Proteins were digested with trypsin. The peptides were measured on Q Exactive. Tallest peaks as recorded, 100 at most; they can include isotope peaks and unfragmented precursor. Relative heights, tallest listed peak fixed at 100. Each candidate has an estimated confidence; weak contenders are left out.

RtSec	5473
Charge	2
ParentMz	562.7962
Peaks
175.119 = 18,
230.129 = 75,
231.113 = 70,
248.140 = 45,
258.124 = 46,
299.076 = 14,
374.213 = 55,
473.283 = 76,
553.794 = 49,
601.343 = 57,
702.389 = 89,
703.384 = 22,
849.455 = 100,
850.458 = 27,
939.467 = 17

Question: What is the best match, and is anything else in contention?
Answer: QFFTQVAAGR, probability 0.99

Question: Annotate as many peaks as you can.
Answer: y1 (175.12), y4 (374.21), y5 (473.28), y6 (601.34), y7 (702.39), y8 (849.46), b2-H2O (258.12), a2 (248.14), p-H2O^2+ (553.79), y8 iso1 (850.46)

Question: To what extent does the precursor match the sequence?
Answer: Calculated m/z 562.7960 implies an error of +0.4 ppm.

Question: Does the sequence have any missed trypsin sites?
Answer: There are none.